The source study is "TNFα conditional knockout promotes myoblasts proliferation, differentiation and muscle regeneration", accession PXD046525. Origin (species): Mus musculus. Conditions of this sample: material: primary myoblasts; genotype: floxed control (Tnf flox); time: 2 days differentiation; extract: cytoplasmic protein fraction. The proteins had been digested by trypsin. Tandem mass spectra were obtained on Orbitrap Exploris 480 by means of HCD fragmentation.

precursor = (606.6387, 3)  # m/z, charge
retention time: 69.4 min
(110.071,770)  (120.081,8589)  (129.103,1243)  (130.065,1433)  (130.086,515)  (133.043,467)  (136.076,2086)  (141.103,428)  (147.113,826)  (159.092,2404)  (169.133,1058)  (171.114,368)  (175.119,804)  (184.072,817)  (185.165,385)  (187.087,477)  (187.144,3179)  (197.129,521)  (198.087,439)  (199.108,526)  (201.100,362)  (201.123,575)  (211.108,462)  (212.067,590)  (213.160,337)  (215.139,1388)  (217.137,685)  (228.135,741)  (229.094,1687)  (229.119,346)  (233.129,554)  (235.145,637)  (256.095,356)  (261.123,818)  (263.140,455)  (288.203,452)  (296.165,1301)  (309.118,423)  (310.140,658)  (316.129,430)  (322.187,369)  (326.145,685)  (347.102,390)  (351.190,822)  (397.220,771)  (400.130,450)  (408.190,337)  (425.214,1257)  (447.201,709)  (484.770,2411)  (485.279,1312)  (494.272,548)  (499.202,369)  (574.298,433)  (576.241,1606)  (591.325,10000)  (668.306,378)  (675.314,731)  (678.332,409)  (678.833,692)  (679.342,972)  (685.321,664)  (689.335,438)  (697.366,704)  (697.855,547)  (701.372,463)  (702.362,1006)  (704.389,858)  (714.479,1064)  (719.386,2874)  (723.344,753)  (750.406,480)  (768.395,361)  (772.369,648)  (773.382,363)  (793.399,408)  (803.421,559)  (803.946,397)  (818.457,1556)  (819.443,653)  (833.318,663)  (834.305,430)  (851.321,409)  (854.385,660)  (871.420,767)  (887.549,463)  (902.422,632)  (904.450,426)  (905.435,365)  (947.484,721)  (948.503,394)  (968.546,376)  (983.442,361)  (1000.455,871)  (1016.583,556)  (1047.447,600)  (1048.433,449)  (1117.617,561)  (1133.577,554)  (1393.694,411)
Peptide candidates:
1. NNPVPYWEVQPATFR, almost certain
Chemical formula: C85H120N22O23 | Precursor error: +2.5 ppm | Share of listed intensity explained: 59% | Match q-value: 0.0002 | Protein: Biglycan (Bgn, P28653) | Precursor neutral mass: 1816.894 Da | Cleavage: one end was not made by the enzyme | Residues the ladder does not order: P5-Y6, A12-T13
Ion assignments: 120.081 is imm F | 136.076 is imm Y | 159.092 is imm W | 169.133 is PV-CO internal | 175.119 is y1 | 197.129 is PV internal | 201.100 is a2 | 201.123 is EV-CO internal | 211.108 is EV-H2O internal | 212.067 is b2-NH3 | 228.135 is VQ internal | 229.094 is b2 | 229.119 is EV internal | 233.129 is PY-CO internal | 261.123 is PY internal | 296.165 is y5++ | 309.118 is b3-NH3 | 316.129 is WE internal | 322.187 is y2 | 326.145 is b3 | 351.190 is y6-H2O++ | 397.220 is a4 | 408.190 is b4-NH3 | 425.214 is b4 | 447.201 is PYW internal | 494.272 is y4 | 574.298 is y5-NH3 | 576.241 is PYWE internal | 591.325 is y5 | 668.306 is b6-NH3 | 675.314 is PYWEV internal | 685.321 is b6 | 701.372 is y6-H2O | 702.362 is y6-NH3 | 719.386 is y6 | 772.369 is PVPYWE internal | 818.457 is y7 | 854.385 is b7-NH3 | 871.420 is b7 | 947.484 is y8 | 983.442 is b8-NH3 | 1000.455 is b8 | 1133.577 is y9 | 1393.694 is y11